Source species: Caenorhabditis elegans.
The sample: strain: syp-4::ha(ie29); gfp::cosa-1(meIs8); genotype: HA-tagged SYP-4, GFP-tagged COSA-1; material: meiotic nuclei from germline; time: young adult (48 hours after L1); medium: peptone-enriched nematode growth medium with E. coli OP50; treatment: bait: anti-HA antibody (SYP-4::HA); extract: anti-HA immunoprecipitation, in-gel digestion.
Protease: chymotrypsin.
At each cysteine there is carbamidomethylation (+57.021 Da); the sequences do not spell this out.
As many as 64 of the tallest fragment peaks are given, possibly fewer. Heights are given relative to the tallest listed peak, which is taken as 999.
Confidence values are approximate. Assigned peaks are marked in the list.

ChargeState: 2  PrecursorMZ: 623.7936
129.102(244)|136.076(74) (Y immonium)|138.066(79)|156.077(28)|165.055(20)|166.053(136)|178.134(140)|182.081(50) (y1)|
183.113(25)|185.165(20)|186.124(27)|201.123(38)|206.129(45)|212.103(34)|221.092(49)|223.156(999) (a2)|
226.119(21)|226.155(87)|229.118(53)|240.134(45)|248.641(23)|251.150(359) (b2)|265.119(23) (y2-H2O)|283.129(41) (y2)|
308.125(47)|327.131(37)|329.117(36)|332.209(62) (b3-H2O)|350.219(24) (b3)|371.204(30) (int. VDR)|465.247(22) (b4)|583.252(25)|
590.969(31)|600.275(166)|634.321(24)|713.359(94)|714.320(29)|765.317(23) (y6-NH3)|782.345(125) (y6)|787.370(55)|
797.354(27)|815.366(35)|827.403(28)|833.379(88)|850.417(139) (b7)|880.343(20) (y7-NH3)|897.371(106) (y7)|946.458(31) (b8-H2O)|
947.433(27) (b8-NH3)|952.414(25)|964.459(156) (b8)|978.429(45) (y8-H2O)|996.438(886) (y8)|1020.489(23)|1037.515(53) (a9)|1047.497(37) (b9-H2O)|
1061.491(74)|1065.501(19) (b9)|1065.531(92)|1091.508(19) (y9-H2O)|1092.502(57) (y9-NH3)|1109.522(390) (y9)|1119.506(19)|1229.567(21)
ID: HIVDRNDNTY [99%]
Molecular formula: C52H79N17O19
Monoisotopic mass: 1245.5738 Da
Mass error: -0.9 ppm
Matched intensity: 65%
Bonds covered: 7 of 9
Taxon: Caenorhabditis elegans
Precursor neutral mass: 1245.573 Da
Peptide ends: one end was not made by the enzyme
Stretches of unproven order: R5-D7